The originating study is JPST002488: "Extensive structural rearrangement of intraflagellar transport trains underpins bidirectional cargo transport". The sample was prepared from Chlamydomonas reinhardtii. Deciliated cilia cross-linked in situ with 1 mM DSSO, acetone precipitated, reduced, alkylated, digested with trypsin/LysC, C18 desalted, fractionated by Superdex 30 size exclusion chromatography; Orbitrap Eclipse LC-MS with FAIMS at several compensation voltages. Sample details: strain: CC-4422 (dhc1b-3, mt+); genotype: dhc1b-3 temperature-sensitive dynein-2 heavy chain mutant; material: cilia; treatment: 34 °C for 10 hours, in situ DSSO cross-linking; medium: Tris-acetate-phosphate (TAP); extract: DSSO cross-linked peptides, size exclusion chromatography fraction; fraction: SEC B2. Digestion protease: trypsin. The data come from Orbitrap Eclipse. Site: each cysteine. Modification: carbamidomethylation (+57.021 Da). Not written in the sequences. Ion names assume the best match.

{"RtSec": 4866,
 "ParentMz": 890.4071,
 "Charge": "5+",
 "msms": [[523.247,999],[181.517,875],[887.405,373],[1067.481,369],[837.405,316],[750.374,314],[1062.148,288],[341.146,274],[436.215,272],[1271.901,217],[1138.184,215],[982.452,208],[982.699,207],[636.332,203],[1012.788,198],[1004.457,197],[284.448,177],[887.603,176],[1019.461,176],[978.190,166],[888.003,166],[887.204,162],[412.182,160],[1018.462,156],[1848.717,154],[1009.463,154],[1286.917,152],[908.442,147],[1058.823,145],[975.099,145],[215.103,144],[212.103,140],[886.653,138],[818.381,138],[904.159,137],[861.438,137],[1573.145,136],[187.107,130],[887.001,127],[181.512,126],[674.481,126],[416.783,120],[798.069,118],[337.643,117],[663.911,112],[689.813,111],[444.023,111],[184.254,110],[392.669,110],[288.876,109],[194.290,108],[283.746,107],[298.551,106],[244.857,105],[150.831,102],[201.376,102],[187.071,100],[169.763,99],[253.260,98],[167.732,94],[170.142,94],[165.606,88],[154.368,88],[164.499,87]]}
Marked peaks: 436.215 y4; 523.247 y5; 636.332 y6; 750.374 y7; 837.405 y8; 908.442 y9; 215.103 b2; 1018.462 b27^3; 1067.481 b28^3; 689.813 y13-NH3^2; 187.107 a2; 887.001 parent-NH3^5; 341.146 internal-PNE; 412.182 internal-PNEA; 887.204 parent-NH3^5 13C; 887.405 parent-NH3^5 13C2; 887.603 parent-NH3^5 13C3
Putative IDs:
1) DVLDTM(ox)MHTFDKDGNGGVDYLEFVHSLFPNEASNISSSSR (30%)
2) DVLDTMM(ox)HTFDKDGNGGVDYLEFVHSLFPNEASNISSSSR (25%)
Same sequence; the site is what is uncertain.
Precursor neutral mass: 4446.999 Da